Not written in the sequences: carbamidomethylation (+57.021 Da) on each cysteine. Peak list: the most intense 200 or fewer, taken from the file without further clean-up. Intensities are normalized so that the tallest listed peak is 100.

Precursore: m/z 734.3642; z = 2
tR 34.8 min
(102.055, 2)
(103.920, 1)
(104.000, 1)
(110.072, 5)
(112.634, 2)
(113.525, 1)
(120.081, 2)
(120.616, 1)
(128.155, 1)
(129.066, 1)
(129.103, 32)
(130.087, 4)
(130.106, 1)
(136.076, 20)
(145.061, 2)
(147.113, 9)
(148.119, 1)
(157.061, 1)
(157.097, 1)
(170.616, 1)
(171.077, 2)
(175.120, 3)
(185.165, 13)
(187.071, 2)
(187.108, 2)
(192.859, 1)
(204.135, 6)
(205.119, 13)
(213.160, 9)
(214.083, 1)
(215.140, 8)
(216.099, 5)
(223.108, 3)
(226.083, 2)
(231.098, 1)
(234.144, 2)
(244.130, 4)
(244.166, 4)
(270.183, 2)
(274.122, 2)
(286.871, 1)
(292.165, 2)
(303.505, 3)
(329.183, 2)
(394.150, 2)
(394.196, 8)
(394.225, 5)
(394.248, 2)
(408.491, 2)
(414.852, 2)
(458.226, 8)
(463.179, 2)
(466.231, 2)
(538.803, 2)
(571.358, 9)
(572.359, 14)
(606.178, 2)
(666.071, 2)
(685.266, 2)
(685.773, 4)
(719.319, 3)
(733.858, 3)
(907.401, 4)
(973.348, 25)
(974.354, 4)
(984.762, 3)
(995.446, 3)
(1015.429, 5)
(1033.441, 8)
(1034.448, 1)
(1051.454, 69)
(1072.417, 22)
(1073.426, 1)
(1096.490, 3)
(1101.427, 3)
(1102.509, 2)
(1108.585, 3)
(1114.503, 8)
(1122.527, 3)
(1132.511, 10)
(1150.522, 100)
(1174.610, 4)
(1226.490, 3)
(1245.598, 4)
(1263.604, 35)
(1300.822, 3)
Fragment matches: 205.12 y(2) +VS | 244.13 b(2) +KD | 458.23 b(4) +DV | 719.32 b(7) +SSS | 907.40 b(9) +ST | 1051.45 b(11) +SG | 1150.52 b(12) +V | 1263.60 b(13) +L | 187.11 y(2)-H2O | 1033.44 b(11)-H2O | 1132.51 b(12)-H2O | 1245.60 b(13)-H2O | 1122.53 a(12) | 129.10 int(GV-CO) | 145.06 int(SG) | 157.10 int(GV) | 185.17 int(VL-CO) | 213.16 int(VL) | 270.18 int(GVL) | 130.11 int(GV-CO) M+1 | 1034.45 b(11)-H2O M+1
Interpretation: KDDVSSSSTSGVLVS
Posterior probability: 99%
Chemical formula: C59H102N16O27; Intensity explained: 55%; Bond coverage: 7 of 14; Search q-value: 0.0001; Precursor neutral mass: 1466.714 Da; Residues whose order the peaks leave open: K1-D2, D3-V4, S8-T9, S10-G11, V14-S15

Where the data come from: Species sampled: Schistosoma mansoni. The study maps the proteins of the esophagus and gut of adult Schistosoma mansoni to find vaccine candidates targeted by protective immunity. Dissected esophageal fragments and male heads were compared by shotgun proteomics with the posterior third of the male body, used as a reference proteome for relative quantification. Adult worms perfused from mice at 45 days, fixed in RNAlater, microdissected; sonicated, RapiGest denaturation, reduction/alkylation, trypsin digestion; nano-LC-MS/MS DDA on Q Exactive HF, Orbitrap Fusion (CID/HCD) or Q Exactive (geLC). Experimental condition: material: esophageal fragment; time: adult, 45 days after mouse infection. Protease for the digest: trypsin.